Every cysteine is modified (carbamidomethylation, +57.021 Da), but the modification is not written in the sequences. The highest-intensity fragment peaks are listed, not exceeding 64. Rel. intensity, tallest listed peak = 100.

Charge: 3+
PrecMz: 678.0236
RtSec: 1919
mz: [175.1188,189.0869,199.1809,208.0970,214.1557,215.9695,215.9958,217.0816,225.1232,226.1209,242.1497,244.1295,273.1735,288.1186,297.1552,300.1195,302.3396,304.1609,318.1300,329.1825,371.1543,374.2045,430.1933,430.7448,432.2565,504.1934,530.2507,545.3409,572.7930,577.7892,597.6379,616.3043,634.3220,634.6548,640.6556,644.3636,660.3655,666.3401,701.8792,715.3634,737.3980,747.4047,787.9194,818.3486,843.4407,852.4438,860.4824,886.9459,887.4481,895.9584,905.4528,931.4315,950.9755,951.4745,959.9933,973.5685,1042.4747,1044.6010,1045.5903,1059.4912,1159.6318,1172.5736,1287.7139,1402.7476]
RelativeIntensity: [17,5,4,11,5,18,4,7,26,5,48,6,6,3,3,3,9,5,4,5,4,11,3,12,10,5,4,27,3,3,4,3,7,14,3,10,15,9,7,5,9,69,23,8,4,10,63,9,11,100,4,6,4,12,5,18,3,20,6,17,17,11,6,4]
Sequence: LQSETADKDAIISDLKER (confidence 0.99)
Chemical formula: C85H146N24O33 | Calculated monoisotopic mass: 2031.0484 Da | Bonds covered: 17 of 17 | Observed mass: 2031.049 Da | Stretches of unproven order: none
Peak annotations:
| m/z | ion |
|---|---|
| 175.12 | y1 |
| 189.09 | int(SE-CO) |
| 214.16 | a2 |
| 217.08 | int(SE) |
| 225.12 | b2-NH3 |
| 242.15 | b2 |
| 244.13 | int(DK) |
| 273.17 | y4++ |
| 288.12 | int(TAD) |
| 300.12 | int(SET-H2O) |
| 304.16 | y2 |
| 318.13 | int(SET) |
| 329.18 | b3 |
| 374.20 | y6++ |
| 430.19 | int(ADKD) |
| 430.74 | y7++ |
| 432.26 | y3 |
| 530.25 | b10++ |
| 545.34 | y4 |
| 577.79 | b11-H2O++ |
| 597.64 | y16+++ |
| 634.32 | b12-H2O++ |
| 644.36 | y11++ |
| 660.37 | y5 |
| 701.88 | y12++ |
| 737.40 | y13++ |
| 747.40 | y6 |
| 787.92 | y14++ |
| 852.44 | y15++ |
| 860.48 | y7 |
| 886.95 | y16-H2O++ |
| 887.45 | y16-NH3++ |
| 895.96 | y16++ |
| 950.98 | y17-H2O++ |
| 951.47 | y17-NH3++ |
| 959.99 | y17++ |
| 973.57 | y8 |
| 1042.47 | b10-NH3 |
| 1044.60 | y9 |
| 1059.49 | b10 |
| 1159.63 | y10 |
| 1172.57 | b11 |
| 1287.71 | y11 |
| 1402.75 | y12 |

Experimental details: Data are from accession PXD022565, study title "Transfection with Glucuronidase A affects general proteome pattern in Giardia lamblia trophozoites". The sample analysed here came from Giardia duodenalis assemblage B. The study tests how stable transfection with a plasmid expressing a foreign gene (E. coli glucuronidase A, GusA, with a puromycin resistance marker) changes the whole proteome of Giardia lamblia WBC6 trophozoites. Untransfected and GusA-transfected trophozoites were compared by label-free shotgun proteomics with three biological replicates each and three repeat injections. Sample conditions: strain: WBC6; material: trophozoites; genotype: wild type (untransfected); medium: modified TYI-S-33. Protease for the digest: trypsin. Data were collected with HCD fragmentation on Q Exactive HF.